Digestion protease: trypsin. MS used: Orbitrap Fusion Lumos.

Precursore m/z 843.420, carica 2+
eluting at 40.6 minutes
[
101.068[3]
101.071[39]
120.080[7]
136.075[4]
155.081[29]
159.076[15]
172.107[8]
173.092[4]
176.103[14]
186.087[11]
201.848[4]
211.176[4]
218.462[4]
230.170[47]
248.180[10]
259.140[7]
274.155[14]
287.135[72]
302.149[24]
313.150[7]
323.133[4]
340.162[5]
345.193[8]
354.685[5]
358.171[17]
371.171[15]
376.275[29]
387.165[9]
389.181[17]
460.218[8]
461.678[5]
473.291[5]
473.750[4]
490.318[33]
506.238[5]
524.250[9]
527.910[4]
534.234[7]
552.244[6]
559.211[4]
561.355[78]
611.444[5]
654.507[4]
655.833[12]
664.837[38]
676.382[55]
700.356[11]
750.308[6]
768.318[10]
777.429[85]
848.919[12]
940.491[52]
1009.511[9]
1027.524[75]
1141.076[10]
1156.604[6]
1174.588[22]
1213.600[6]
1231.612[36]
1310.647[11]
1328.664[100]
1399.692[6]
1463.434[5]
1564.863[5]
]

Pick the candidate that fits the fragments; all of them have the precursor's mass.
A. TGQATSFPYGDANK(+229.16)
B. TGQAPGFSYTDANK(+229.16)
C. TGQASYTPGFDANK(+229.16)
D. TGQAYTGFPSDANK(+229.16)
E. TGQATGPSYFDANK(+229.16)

Option B: TGQAPGFSYTDANK(+229.16). Count of matched b and y ions: 11 for A, 16 for B, 11 for C, 11 for D and 11 for E.

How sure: 0.99
Ions assigned: {"1328.664": "y10", "777.429": "y5", "561.355": "y3", "1027.524": "y7", "287.135": "b3", "676.382": "y4", "940.491": "y6", "230.170": "intact tag", "101.071": "immonium Q", "664.837": "y10 2+", "1231.612": "y9", "490.318": "y2", "376.275": "y1", "155.081": "internal-PG", "302.149": "internal-PGF", "1174.588": "y8", "358.171": "b4", "389.181": "internal-PGFS", "159.076": "b2", "655.833": "y10-H2O 2+", "1310.647": "y10-H2O", "186.087": "internal-GQ", "700.356": "y11 2+", "1009.511": "y7-H2O", "259.140": "a3", "120.080": "immonium F", "552.244": "internal-PGFSY", "1213.600": "y9-H2O", "1399.692": "y11", "473.291": "y2-NH3", "340.162": "b4-H2O", "136.075": "immonium Y"}